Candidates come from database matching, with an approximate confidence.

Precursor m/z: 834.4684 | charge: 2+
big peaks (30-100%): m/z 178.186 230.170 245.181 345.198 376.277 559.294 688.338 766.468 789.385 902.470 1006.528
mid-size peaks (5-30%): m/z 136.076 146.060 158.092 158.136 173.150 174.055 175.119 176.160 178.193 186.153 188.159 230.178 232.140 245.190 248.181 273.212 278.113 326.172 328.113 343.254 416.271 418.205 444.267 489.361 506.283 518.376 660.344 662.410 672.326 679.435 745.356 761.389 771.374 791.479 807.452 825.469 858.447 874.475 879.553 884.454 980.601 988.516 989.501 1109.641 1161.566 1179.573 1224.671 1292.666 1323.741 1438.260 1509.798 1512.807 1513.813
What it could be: {"[TMT6plex]-DVDETISW[Trp->Kynurenin]IK[TMT6plex]": 0.90}
Mods: a TMT 6/10/11-plex tag on the N-terminus, oxidation to kynurenine on W8 and a TMT 6/10/11-plex tag on K10
Formula: C69[13C]8H124N14[15N]2O24
Precursor error: +2.3 ppm
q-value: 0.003
Protein's organism: Homo sapiens
Precursor neutral mass: 1666.922 Da
Residues whose order the peaks leave open: none
Peak assignments: y1+ 376.277, y2+ 489.361, y3+ 679.435, y4+ 766.468, y5+ 879.553, y6+ 980.601, y7+ 1109.641, y8+ 1224.671, y9+ 1323.741, b1+ 345.198, b2+ 444.267, b3+ 559.294, b4+ 688.338, b5+ 789.385, b6+ 902.470, b7+ 989.501, b8+ 1179.573, b9+ 1292.666, y3-NH3+ 662.410, b5-H2O+ 771.374, b6-H2O+ 884.454, b8-H2O+ 1161.566, a2+ 416.271, a4+ 660.344, a5+ 761.389, a6+ 874.475, parent-H2O++ 825.469, int(SW[Trp->Kynurenin]) 278.113, intact tag 230.170

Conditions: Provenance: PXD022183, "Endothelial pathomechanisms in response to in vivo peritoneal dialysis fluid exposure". The sample analysed here came from Homo sapiens. The enzyme used for digestion was trypsin. Instrument = Q Exactive; fragmentation = HCD.